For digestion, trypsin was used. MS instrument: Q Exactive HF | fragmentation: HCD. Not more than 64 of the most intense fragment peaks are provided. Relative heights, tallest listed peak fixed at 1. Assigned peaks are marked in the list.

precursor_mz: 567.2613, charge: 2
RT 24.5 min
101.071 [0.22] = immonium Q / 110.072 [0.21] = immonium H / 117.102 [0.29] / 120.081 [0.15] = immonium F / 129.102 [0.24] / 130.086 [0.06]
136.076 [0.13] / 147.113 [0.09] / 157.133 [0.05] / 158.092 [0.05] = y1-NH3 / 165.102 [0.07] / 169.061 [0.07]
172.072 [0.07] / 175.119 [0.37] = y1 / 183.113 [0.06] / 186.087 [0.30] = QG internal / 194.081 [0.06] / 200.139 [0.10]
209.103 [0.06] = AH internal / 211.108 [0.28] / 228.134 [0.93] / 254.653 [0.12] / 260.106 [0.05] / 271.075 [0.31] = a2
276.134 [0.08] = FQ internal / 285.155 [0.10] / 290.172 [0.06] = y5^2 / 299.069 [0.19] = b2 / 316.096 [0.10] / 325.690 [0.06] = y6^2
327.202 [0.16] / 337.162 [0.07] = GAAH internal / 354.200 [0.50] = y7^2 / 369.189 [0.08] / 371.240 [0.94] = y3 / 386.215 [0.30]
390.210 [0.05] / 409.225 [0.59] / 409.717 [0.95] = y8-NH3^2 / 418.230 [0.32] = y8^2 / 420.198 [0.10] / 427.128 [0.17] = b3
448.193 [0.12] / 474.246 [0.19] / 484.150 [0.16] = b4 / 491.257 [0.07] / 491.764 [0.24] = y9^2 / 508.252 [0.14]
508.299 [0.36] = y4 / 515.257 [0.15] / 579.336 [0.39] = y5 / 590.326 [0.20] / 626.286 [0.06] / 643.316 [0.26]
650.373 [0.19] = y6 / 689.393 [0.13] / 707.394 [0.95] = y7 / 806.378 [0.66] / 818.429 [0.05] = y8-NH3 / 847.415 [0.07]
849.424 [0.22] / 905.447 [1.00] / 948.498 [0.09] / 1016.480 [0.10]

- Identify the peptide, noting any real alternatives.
  C[Trioxidation]FQGAAHPVR
ID confidence: 0.90

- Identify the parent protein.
  2'-5'-oligoadenylate synthase 1A (Oas1a, P11928), residues 46 to 55; the same sequence is also encoded elsewhere (other genes: 3).

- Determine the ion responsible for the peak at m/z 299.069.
  That's b2 at m/z 299.069, in other words the first 2 residues (CF), charge 1+.

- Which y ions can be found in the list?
  y1, y3, y4, y5, y6, y7, y8 and y9.

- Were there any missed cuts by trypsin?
  No missed sites.